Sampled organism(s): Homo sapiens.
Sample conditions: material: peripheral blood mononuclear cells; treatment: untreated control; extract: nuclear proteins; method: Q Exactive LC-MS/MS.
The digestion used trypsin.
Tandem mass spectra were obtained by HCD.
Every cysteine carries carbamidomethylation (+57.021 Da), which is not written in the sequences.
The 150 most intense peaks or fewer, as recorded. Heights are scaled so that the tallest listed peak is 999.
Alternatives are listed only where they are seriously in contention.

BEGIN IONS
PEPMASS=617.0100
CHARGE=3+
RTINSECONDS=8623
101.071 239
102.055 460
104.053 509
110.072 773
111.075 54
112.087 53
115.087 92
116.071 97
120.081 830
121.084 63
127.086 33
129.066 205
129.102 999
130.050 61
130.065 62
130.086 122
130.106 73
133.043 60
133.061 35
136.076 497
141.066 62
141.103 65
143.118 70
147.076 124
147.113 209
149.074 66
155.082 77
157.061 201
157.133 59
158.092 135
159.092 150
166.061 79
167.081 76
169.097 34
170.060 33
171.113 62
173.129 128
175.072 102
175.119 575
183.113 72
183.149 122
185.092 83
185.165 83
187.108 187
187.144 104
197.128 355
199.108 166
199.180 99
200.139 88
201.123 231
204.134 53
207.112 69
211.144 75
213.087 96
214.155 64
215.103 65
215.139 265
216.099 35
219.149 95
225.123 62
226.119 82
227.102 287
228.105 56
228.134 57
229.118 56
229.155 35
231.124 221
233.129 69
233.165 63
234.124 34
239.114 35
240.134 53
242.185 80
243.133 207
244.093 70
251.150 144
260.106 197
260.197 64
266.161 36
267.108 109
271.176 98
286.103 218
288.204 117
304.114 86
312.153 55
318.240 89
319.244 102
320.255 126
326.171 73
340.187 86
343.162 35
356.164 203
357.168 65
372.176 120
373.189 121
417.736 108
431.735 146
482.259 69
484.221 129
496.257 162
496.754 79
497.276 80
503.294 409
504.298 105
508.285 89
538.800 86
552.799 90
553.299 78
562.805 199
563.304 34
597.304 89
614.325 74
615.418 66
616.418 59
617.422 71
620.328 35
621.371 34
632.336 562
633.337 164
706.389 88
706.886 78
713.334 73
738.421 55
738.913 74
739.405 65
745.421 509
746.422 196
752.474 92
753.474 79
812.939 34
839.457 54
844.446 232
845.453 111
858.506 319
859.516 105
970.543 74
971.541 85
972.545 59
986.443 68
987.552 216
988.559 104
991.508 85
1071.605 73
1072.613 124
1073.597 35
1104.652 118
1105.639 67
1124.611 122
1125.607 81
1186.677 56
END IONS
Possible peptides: {"[Gln->pyro-Glu]-QLMQIKHELLESQLR": "very likely"}
Mods: cyclisation to pyroglutamate on the N-terminus; Chemical formula: C81H137N23O24S; Calculated monoisotopic mass: 1847.9928 Da; Precursor mass error: +8.3 ppm; Protein: Nesprin-1 (SYNE1, Q8NF91); Protein positions: 8594-8608
Assignments: 175.119 = y1, 288.204 = y2, 503.294 = y4, 632.336 = y5, 745.421 = y6, 858.506 = y7, 987.552 = y8, 1124.611 = y9, 562.805 = y9^2, 812.939 = y13^2, 225.123 = b2, 356.164 = b3, 484.221 = b4, 597.304 = b5, 431.735 = b7^2, 991.508 = b8, 496.257 = b8^2, 552.799 = b9^2, 158.092 = y1-NH3, 271.176 = y2-NH3, 614.325 = y5-H2O, 738.421 = y12-H2O^2, 738.913 = y12-NH3^2, 207.112 = b2-H2O, 844.446 = b7-H2O, 197.128 = a2, 373.189 = internal-LMQ, 508.285 = internal-IKHE, 101.071 = Imm-Q, 102.055 = Imm-E, 104.053 = Imm-M, 110.072 = Imm-H, 112.087 = Imm-R-NH3, 111.075 = Imm-H 13C, 357.168 = b3 13C, 496.754 = b8^2 13C, 504.298 = y4 13C, 553.299 = b9^2 13C, 563.304 = y9^2 13C, 633.337 = y5 13C, 746.422 = y6 13C, 845.453 = b7-H2O 13C, 859.516 = y7 13C, 988.559 = y8 13C, 1125.607 = y9 13C